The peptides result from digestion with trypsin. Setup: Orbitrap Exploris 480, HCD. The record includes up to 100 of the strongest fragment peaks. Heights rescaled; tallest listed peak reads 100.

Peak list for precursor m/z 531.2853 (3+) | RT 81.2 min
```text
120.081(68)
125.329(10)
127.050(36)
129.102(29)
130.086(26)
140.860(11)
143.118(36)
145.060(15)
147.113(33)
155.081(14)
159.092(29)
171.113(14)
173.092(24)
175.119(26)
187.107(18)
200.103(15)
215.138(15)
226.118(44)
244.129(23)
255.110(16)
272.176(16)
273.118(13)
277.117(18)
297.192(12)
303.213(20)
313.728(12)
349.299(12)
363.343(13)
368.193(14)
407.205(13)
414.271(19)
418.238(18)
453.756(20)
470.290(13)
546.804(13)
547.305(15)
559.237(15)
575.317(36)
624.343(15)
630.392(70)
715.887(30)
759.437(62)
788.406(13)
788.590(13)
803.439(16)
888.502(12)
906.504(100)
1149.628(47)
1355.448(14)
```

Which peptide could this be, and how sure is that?
- GSQAVGSVFEVLDRK (secure, 99%)

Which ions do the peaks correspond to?
906.504 = y(7); 630.392 = y(5); 120.081 = immonium F; 759.437 = y(6); 1149.628 = y(10); 226.118 = internal VGS-H2O; 575.317 = y(10)^2+; 127.050 = b(2)-H2O; 143.118 = internal AV-CO; 147.113 = y(1); 715.887 = y(13)-NH3^2+; 129.102 = y(1)-H2O; 130.086 = y(1)-NH3; 244.129 = internal VGS; 453.756 = y(7)^2+; 303.213 = y(2); 277.117 = internal FE; 187.107 = internal SV; 418.238 = y(3); 255.110 = b(3)-H2O; 200.103 = internal QA; 145.060 = b(2); 547.305 = y(9)^2+ isotope; 171.113 = internal AV; 546.804 = y(9)^2+; 273.118 = b(3); 888.502 = y(7)-H2O

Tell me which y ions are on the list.
y1, y2, y3, y5, y6, y7, y9 and y10.

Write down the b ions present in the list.
b2 and b3.

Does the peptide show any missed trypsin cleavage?
The chain stayed uncut after R14, which makes 1.

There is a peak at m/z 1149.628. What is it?
Identity of m/z 1149.628: y(10) - the last 10 residues (GSVFEVLDRK), charge 1+.